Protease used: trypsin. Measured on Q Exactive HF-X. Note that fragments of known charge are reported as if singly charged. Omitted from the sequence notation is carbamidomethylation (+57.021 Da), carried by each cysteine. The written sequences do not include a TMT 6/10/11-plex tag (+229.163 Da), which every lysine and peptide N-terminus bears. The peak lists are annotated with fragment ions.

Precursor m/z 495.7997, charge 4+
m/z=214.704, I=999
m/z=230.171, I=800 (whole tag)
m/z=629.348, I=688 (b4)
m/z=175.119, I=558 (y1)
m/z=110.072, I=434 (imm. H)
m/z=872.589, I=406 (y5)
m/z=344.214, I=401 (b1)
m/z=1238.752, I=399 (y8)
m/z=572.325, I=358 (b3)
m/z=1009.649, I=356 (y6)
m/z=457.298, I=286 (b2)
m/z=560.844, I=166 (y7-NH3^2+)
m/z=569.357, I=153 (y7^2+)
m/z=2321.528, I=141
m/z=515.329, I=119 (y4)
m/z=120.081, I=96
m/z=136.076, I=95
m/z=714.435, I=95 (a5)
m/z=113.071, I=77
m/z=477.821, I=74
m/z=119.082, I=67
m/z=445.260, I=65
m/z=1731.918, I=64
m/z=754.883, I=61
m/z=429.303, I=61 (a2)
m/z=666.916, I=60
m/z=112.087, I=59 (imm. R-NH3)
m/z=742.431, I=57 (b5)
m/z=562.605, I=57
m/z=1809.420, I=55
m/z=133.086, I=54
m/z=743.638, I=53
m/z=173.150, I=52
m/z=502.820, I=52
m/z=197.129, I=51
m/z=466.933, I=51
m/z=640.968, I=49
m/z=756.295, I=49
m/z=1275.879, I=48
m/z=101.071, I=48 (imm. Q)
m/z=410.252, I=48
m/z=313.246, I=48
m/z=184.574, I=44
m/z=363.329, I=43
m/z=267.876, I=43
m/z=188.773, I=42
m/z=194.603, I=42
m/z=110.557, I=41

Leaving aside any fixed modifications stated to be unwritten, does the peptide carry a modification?
Yes, record deamidation on N3.

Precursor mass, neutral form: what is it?
Mass (neutral) 1979.170 Da, computed as (m/z − 1.00728) × 4.

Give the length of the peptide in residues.
13 amino acid residues.

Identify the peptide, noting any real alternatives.
NIN[Deamidated]GITQHKQIVR [secure]

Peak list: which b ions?
b1, b2, b3, b4 and b5.

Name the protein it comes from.
Serrate RNA effector molecule homolog (SRRT, Q9BXP5), residues 506 to 518.

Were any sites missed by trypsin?
Cleavage did not occur after K9; the total is 1.

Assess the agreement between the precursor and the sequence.
The deviation from the calculated m/z of 495.7993 is +0.8 ppm.